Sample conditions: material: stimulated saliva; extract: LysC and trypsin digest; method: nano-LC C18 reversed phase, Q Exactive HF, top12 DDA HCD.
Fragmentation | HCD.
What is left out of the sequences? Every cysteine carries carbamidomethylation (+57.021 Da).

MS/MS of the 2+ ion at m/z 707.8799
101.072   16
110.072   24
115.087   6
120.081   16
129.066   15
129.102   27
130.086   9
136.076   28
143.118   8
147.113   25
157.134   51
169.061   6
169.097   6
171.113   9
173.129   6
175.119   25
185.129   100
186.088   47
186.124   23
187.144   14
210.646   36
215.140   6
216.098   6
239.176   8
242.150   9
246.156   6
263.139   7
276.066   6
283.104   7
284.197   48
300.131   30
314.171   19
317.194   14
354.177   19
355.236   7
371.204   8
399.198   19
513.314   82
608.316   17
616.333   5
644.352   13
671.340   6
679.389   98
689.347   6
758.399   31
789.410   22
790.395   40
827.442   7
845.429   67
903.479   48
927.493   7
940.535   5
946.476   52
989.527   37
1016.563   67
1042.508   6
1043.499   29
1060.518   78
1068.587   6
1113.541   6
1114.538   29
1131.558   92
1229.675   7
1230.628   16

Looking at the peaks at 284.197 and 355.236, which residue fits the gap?
The step is 71.039; alanine (A) has residue mass 71.037 and matches it.

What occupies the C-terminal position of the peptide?
R (arginine).

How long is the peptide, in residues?
It has 14 residues.

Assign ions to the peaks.
y1 (175.119), y2 (246.156), y3 (317.194), y5 (513.314), y6 (644.352), y7 (758.399), y8 (845.429), y9 (946.476), y10 (1060.518), y11 (1131.558), y12 (1230.628), b2 (185.129), b3 (284.197), b4 (355.236), y10-H2O (1042.508), y10-NH3 (1043.499), y11-H2O (1113.541), y11-NH3 (1114.538), a2 (157.134), internal VA-CO (143.118), internal VA (171.113), internal AN (186.088), internal NT (216.098), internal VAA (242.150)

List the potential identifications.
#1 ALVANTSNMPVAAR, probability 99%